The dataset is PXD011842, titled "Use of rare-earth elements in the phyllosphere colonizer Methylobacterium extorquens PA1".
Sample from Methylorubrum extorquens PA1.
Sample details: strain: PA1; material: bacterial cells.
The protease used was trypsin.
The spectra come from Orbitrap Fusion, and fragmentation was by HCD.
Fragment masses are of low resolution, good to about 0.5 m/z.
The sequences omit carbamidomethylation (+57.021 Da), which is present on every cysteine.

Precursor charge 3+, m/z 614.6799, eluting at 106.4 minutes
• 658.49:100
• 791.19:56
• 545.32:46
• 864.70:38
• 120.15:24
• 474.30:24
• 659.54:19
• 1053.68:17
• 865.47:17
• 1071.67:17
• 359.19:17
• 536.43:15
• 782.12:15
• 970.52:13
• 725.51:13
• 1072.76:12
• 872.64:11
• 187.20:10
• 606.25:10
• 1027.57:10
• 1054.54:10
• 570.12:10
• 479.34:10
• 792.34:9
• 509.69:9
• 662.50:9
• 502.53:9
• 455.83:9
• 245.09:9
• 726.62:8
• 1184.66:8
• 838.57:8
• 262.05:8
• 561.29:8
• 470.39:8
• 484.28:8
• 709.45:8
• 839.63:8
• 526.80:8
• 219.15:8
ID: (carb)-AFGGRLPLDTILADAIR
Confidence: 0.80
Precursor neutral mass: 1841.018 Da
Assigned peaks: y6 = 658.49, y15^2+ = 791.19, y5 = 545.32, y16^2+ = 864.70, immonium F = 120.15, y4 = 474.30, y6 isotope = 659.54, b10 = 1071.67, y3 = 359.19, b10^2+ = 536.43, y15-H2O^2+ = 782.12, b9 = 970.52, b10 isotope = 1072.76, y8 = 872.64, b11 = 1184.66, b2 = 262.05